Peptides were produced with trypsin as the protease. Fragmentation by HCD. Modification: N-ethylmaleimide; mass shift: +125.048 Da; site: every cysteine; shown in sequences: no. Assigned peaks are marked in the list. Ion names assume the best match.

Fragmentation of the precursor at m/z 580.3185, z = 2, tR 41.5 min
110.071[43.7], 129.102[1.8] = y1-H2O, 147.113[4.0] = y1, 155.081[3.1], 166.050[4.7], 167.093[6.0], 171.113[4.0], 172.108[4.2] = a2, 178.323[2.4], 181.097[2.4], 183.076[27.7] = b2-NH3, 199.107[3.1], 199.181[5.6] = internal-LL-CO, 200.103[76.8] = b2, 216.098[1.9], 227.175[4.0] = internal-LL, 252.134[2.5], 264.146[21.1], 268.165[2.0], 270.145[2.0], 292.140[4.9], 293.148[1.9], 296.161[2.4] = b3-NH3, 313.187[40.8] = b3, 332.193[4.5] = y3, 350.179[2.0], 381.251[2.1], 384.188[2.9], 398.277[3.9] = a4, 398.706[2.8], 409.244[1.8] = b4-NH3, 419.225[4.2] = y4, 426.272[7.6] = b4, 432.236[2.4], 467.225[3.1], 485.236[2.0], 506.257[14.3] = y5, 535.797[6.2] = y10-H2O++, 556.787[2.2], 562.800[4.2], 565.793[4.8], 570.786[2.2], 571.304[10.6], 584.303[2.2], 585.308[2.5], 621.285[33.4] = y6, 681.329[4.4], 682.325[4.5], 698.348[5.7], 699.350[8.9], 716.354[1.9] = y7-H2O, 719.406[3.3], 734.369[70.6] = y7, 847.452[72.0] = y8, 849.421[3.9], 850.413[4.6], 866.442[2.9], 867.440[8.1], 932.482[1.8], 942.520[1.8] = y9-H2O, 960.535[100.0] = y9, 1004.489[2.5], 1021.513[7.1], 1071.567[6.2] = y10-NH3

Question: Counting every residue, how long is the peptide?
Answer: 11 amino acid residues.

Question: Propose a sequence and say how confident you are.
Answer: {"AQLLLDSSGQK": "99%"}

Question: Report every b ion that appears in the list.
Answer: b2, b3 and b4.

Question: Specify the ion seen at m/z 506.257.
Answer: That's y5 at m/z 506.257, in other words the last 5 residues (SSGQK), charge 1+.

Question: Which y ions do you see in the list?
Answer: y1, y3, y4, y5, y6, y7, y8 and y9.

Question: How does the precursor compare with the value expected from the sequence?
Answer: From the calculated m/z, 580.3195, an error of -1.7 ppm follows.